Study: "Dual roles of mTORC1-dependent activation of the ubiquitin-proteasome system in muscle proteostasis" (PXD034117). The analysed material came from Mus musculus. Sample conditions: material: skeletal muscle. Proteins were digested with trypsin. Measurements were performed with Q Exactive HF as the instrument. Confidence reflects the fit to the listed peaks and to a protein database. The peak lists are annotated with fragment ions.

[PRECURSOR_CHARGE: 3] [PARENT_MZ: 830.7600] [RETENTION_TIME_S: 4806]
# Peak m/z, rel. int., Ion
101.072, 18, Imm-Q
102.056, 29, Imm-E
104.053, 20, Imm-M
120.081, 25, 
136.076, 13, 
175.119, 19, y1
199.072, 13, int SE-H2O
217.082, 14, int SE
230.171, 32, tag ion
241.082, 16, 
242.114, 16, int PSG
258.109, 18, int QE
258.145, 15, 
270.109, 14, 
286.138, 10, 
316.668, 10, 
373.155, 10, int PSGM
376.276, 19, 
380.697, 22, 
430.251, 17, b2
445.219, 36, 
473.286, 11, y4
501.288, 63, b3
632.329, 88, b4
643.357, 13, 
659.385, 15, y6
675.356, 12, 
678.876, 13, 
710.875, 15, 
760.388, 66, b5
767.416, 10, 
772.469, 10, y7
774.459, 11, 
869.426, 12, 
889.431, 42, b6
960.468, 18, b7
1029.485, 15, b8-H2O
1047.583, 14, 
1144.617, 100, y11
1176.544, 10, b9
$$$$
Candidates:
1. (+229.16)-AEAMQEASEAVPSGMLSVLGQR	very high, 99%
Mods: a TMT 6/10/11-plex tag on the N-terminus
Formula: C101[13C]4H177N28[15N]O36S2
Backbone bonds with an ion: 12 of 21
Protein match: Malonyl-CoA-acyl carrier protein transacylase, mitochondrial (Mcat, Q8R3F5)
Protein's organism: Mus musculus
Measured neutral mass: 2489.258 Da